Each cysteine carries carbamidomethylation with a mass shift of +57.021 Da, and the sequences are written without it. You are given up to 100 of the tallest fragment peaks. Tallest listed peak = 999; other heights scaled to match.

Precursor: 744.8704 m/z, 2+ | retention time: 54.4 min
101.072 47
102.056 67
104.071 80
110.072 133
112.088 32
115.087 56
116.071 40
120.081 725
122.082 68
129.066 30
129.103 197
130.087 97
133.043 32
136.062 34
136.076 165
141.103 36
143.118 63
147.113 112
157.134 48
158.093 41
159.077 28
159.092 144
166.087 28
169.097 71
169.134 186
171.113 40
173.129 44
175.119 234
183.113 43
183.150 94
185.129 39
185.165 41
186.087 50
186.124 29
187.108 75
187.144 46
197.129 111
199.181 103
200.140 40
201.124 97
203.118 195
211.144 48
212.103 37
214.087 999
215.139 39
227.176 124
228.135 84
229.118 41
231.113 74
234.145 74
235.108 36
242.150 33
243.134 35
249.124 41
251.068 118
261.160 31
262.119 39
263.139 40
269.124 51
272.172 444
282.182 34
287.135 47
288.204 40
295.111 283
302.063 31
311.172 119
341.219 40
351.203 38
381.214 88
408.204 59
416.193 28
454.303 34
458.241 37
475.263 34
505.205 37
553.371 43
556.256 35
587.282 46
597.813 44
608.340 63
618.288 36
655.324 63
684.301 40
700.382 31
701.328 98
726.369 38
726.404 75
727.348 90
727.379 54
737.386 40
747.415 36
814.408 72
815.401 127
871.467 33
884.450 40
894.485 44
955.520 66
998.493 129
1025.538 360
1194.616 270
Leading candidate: FM[+15.9949]PVNFENIFSK
Estimated probability: 0.75
Close rivals: YMPVNFENIFSK (confidence 0.15)
Precursor neutral mass: 1487.726 Da
Fragment matches, assuming the first: 147.11 = y1, 234.15 = y2, 381.21 = y3, 608.34 = y5, 737.39 = y6, 884.45 = y7, 998.49 = y8, 1194.62 = y10, 597.81 = y10^2, 295.11 = b2, 129.10 = y1-H2O, 130.09 = y1-NH3, 231.11 = b2-CH4SO, 311.17 = internal PVN, 458.24 = internal PVNF, 505.21 = internal NFEN, 587.28 = internal PVNFE, 701.33 = internal PVNFEN, 102.06 = imm E, 120.08 = imm F

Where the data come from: Palaeoproteomic analysis of the ground layer of canvas paintings from the Danish Golden Age, to identify the protein-based materials used. Samples from ten paintings were digested and measured by LC-MS/MS alongside laboratory blanks, and the data were also processed with a metabolomics workflow. Experimental condition: material: painting ground layer (canvas). Protease used: trypsin. How were the spectra acquired? On Q Exactive HF, using HCD.